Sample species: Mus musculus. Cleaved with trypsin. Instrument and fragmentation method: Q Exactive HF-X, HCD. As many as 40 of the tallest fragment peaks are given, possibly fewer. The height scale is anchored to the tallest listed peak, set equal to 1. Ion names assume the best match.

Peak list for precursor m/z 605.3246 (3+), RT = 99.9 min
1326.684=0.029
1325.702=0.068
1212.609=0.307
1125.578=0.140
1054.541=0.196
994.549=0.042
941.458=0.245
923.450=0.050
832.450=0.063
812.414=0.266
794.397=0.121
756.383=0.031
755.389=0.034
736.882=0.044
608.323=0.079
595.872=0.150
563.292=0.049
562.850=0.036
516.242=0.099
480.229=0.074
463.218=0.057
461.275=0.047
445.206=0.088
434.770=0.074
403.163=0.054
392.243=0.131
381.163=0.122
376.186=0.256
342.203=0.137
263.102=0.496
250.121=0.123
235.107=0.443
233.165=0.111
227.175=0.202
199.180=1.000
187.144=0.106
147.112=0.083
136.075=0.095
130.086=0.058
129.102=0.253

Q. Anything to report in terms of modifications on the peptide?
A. Nope.

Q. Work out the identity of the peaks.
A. y1 +K (147.112) | y2 +C (250.121) | y3 +M (381.163) | y4 +V (480.229) | y5 +K (608.323) | y6 +F (755.389) | y7 +G (812.414) | y8 +E (941.458) | y9 +L (1054.541) | y10 +A (1125.578) | y10++ (563.292) | y11 +S (1212.609) | y12 +L (1325.702) | y13++ +F (736.882) | y14++ +D (794.397) | b2 +II (227.175) | b3 +D (342.203) | y1-H2O (129.102) | y1-NH3 (130.086) | y8-H2O (923.450) | a2 (199.180) | internal-DF-CO (235.107) | internal-DF (263.102) | internal-IDF (376.186) | internal-DFLS (463.218)

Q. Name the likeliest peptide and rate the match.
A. IIDFLSALEGFKVMCK
Est. probability: 99%
Alternative assignments: none in contention

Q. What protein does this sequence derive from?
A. DNA mismatch repair protein Msh6 (Msh6, P54276), residues 852 to 867.

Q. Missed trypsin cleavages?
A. Uncut after K12; total 1.